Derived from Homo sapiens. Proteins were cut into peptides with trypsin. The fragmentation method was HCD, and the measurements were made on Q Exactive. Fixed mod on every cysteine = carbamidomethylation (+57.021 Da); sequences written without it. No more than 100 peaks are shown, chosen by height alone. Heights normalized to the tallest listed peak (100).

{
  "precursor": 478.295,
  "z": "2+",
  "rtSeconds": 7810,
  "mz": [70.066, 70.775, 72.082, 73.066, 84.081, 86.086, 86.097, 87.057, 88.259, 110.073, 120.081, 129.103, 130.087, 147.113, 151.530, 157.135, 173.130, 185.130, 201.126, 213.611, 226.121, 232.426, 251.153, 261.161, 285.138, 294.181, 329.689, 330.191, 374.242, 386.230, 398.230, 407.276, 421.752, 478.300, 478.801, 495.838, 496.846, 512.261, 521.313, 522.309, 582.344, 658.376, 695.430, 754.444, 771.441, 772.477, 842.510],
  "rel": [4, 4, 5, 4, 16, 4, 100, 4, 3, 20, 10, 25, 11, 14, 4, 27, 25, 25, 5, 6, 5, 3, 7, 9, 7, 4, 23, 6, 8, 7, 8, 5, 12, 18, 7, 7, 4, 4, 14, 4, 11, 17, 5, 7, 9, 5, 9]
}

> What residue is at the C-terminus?
Lysine, i.e. K.

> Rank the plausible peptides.
LALHFLNK [99%]

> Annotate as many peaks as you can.
84.081 [imm. K-17]; 86.097 [imm. L/I]; 87.057 [imm. N]; 110.073 [imm. H]; 120.081 [imm. F]; 129.103 [y1-18]; 130.087 [y1-17]; 147.113 [y1]; 157.135 [a2]; 185.130 [b2]; 251.153 [LH internal]; 261.161 [y2]; 285.138 [HF internal]; 329.689 [y5(2+)]; 330.191 [y5(2+)+i]; 374.242 [y3]; 386.230 [y6(2+)]; 421.752 [y7(2+)]; 521.313 [y4]; 582.344 [b5]; 658.376 [y5]; 695.430 [b6]

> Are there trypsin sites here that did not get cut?
Zero missed sites.